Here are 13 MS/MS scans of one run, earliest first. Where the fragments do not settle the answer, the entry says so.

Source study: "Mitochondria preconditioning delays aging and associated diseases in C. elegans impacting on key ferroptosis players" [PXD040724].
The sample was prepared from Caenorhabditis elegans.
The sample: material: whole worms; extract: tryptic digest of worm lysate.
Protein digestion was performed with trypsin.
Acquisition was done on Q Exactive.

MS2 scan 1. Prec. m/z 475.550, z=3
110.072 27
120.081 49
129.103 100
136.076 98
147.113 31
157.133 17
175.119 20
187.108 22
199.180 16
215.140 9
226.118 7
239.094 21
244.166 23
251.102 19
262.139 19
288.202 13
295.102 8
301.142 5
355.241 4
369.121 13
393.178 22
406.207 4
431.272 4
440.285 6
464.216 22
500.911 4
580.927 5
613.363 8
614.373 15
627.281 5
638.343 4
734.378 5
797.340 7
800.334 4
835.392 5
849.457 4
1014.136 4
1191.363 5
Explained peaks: 147.113 [y1]; 262.139 [y2]; 393.178 [y3]; 464.216 [y4]; 627.281 [y5]; 797.340 [b7]; 129.103 [y1-H2O]; 406.207 [b3-NH3]; 120.081 [Imm-F]; 136.076 [Imm-Y]
First choice: KFFDSGDYAMDK at M+1 (90%)
Molecular formula: C64H90N14O21S
Calculated mass: 1422.6126 Da
Taxon: Caenorhabditis elegans
Order taken from the database: K1-D7

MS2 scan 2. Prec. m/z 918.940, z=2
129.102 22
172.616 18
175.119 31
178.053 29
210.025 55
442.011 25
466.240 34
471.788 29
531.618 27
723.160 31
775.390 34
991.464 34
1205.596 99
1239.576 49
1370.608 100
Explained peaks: 175.119 [y1]; 775.390 [y7]; 991.464 [y9]; 1239.576 [y11]; 1370.608 [y12]; 466.240 [b5]
First choice: AISGHMFTTDDALSVDR at M+1 (90%)
Molecular formula: C77H122N22O28S
Calculated mass: 1834.8520 Da
Taxon: Caenorhabditis elegans
Order taken from the database: A1-H5, F7-T8, T9-D10, D11-D16

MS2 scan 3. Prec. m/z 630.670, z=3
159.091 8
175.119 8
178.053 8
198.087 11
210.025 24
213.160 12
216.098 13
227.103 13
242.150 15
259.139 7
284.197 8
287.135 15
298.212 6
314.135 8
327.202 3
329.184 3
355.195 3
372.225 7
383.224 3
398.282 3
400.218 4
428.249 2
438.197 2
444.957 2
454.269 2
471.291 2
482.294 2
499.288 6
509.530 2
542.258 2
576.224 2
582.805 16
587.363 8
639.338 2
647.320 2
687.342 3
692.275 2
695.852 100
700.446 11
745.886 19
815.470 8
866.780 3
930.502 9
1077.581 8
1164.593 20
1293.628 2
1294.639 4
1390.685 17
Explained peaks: 175.119 [y1]; 587.363 [y5]; 700.446 [y6]; 815.470 [y7]; 930.502 [y8]; 1077.581 [y9]; 1164.593 [y10]; 582.805 [y10^2]; 647.320 [y11^2]; 1390.685 [y12]; 695.852 [y12^2]; 216.098 [b3]; 287.135 [b4]; 400.218 [b5]; 499.288 [b6]; 687.342 [y12-NH3^2]; 198.087 [b3-H2O]; 259.139 [a4]; 372.225 [a5]; 471.291 [a6]; 213.160 [int(LV)]; 227.103 [int(PE)]; 242.150 [int(GAL)]; 284.197 [int(ALV)]; 314.135 [int(PES)]; 329.184 [int(SGAL)]
First choice: ASGALVPESFDDLGNKIR at M+1 (99%)
Molecular formula: C82H133N23O28
Calculated mass: 1887.9690 Da
Taxon: Caenorhabditis elegans
Order taken from the database: A1-G3, G14-I17

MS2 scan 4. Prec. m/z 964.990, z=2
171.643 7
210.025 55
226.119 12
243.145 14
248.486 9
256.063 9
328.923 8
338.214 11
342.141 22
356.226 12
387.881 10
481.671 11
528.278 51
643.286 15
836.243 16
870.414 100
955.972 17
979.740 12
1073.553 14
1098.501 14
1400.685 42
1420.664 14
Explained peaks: 342.141 [y3]; 1400.685 [y13]; 243.145 [b2]; 356.226 [b3]; 528.278 [b5]; 226.119 [b2-NH3]; 338.214 [b3-H2O]; 955.972 [parent-NH3^2]
First choice: NKLGDPIAGNFFLAQHEG at M+1 (60%)

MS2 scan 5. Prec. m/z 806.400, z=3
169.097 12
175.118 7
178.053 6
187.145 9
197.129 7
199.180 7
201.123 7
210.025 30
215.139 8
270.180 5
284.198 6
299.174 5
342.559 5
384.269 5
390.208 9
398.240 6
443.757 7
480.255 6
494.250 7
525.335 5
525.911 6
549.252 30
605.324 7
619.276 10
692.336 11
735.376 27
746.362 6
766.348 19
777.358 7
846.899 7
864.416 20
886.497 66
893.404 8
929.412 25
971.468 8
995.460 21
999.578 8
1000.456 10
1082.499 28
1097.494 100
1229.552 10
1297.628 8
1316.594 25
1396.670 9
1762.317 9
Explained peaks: 175.118 [y1]; 735.376 [y6]; 864.416 [y7]; 995.460 [y8]; 1082.499 [y9]; 1229.552 [y10]; 1316.594 [y11]; 169.097 [b2]; 494.250 [b9^2]
First choice: APYKDGNQLLSFSMEGNLFER at M+1 (90%)
Molecular formula: C107H162N28O34S
Calculated mass: 2415.1529 Da
Taxon: Caenorhabditis elegans
Order taken from the database: A1-P2, Y3-L9, G16-E20

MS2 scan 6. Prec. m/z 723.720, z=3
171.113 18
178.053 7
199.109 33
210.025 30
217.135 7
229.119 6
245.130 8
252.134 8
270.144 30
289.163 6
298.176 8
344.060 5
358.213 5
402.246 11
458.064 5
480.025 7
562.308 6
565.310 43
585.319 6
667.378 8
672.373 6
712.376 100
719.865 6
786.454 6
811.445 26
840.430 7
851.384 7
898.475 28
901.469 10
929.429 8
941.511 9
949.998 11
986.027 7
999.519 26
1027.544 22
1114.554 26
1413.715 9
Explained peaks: 289.163 [y2]; 402.246 [y3]; 565.310 [y4]; 712.376 [y5]; 811.445 [y6]; 898.475 [y7]; 999.519 [y8]; 1114.554 [y9]; 1413.715 [y12]; 901.469 [y15^2]; 949.998 [y16^2]; 199.109 [b2]; 270.144 [b3]; 941.511 [b9]; 585.319 [b11^2]; 252.134 [b3-H2O]; 171.113 [a2]; 217.135 [int(PF-CO)]; 229.119 [int(ID)]; 245.130 [int(PF)]; 358.213 [int(PFI)]; 672.373 [int(PFIKDA)]
First choice: TPAPFIKDAIDTSVFYLNR at M+1 (99%)
Molecular formula: C101H154N24O29
Calculated mass: 2167.1314 Da
Taxon: Caenorhabditis elegans
Order taken from the database: T1-P2, F5-K7, D8-A9, N18-R19

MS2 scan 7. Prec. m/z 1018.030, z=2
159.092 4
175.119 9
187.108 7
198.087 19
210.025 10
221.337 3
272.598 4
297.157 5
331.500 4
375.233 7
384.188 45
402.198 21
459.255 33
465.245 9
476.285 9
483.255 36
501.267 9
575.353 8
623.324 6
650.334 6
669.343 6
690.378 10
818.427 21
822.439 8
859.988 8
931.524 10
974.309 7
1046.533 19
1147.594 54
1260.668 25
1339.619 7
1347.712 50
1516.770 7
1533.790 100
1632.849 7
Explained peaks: 175.119 [y1]; 375.233 [y3]; 476.285 [y4]; 575.353 [y5]; 690.378 [y6]; 818.427 [y7]; 931.524 [y8]; 1046.533 [y9]; 1147.594 [y10]; 1260.668 [y11]; 1347.712 [y12]; 1533.790 [y13]; 1632.849 [y14]; 187.108 [b2]; 402.198 [b4]; 501.267 [b5]; 459.255 [y4-NH3]; 1516.770 [y13-NH3]; 384.188 [b4-H2O]; 483.255 [b5-H2O]; 669.343 [b6-H2O]; 159.092 [Imm-W]
First choice: SVNTVWSLTDLQDVTSLR at M+1 (99%)
Molecular formula: C88H144N24O31
Calculated mass: 2033.0429 Da
Taxon: Caenorhabditis elegans
Order taken from the database: S1-V2, N3-T4, S16-L17

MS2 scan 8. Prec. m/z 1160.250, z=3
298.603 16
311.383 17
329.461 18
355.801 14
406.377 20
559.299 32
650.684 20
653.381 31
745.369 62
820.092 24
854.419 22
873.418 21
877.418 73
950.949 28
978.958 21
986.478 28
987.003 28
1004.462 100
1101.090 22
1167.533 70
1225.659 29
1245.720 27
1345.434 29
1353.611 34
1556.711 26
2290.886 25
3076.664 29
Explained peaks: 559.299 [y5]; 745.369 [y7]; 873.418 [y8]; 1004.462 [y9]; 1167.533 [y10]; 1353.611 [y11]
First choice: ALDKTLDTLPGVNPDQYVALWYMQGEPVMGR at M+1 (55%); alternatively ALDKTLDTLPGVN[Deamidated]PDQYVALWYMQGEPVMGR (5%)
The extra dalton could be deamidation or an isotope peak.

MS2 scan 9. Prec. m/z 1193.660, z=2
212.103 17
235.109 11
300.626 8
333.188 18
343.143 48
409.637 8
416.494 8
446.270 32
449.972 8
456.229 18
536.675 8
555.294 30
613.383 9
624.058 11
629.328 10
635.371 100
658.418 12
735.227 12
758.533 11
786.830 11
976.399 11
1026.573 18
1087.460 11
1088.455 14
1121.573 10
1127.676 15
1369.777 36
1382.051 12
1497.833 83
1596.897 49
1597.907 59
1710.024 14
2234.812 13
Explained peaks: 333.188 [y3]; 446.270 [y4]; 658.418 [y6]; 1127.676 [y11]; 1369.777 [y13]; 1497.833 [y15]; 1596.897 [y16]; 1026.573 [y20^2]; 235.109 [b2]; 343.143 [int(PNM)]; 456.229 [int(PNMI)]; 555.294 [int(PNMIV)]; 1597.907 [y16 M+1]
First choice: SFVPNMIVGANQADLAVLVISAR at M+1 (90%)
Molecular formula: C106H177N29O31S
Calculated mass: 2384.2886 Da
Taxon: Caenorhabditis elegans
Order taken from the database: S1-F2, P4-I7, G9-A10, N11-Q12, A13-V17, L18-V19, S21-R23

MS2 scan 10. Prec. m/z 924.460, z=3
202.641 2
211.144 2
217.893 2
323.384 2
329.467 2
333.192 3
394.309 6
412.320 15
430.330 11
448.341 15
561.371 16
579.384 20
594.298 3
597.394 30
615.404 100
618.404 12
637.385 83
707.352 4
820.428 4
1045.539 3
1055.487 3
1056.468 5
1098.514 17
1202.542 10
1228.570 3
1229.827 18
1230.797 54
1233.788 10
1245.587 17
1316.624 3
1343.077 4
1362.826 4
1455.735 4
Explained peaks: 333.192 [y2]; 594.298 [y4]; 1055.487 [y9]; 1202.542 [y10]; 707.352 [b6]; 820.428 [b7]; 1098.514 [b9]; 1245.587 [b10]; 1455.735 [b12]; 1228.570 [b10-NH3]
First choice: RVNSSYIYDFPIIFGMAAMNFWK at M+1 (90%)
Molecular formula: C132H188N30O32S2
Calculated mass: 2769.3447 Da
Taxon: Caenorhabditis elegans
Order taken from the database: R1-Y6, Y8-D9, P11-I12, G15-M19, N20-F21, W22-K23

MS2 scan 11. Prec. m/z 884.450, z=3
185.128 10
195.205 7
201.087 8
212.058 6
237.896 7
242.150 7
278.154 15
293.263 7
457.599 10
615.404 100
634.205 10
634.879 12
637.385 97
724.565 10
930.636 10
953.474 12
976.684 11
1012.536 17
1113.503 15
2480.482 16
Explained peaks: 278.154 [y2]; 953.474 [y8]; 1113.503 [y9]; 185.128 [b2]; 1012.536 [b9]
First choice: AIIQVQETELLAEVC[Carbamidomethyl]NTVFDVMK at M+1 (55%)

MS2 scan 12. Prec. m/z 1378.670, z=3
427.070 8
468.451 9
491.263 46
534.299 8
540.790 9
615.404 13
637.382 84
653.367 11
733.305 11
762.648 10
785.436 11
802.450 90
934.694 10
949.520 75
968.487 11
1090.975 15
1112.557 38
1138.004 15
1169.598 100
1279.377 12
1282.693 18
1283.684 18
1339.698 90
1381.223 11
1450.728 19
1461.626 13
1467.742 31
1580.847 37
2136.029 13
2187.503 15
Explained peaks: 491.263 [y4]; 802.450 [y7]; 949.520 [y8]; 1169.598 [y10]; 1282.693 [y11]; 1339.698 [y12]; 1467.742 [y13]; 1580.847 [y14]; 733.305 [b7]; 785.436 [y7-NH3]; 1450.728 [y13-NH3]; 1138.004 [b21-H2O^2]
First choice: ISDSC[Carbamidomethyl]GLVLDDRPDAVTESMMLFLQGLGYFPTLNVMK at M+1 (90%)
Molecular formula: C182H290N44O57S4
Calculated mass: 4132.0029 Da
Taxon: Caenorhabditis elegans
Order taken from the database: I1-L7, V8-F23, G28-Y29, P31-L33, N34-K37

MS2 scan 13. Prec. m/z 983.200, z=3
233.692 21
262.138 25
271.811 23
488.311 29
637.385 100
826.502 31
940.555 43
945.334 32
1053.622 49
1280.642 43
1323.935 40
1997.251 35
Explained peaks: 262.138 [y2]; 488.311 [y4]; 826.502 [y8]; 940.555 [y9]; 1053.622 [y10]; 1280.642 [b11]
First choice: FVETGVYLLEEMLAGQIINGPALLIDK at M+1 (55%)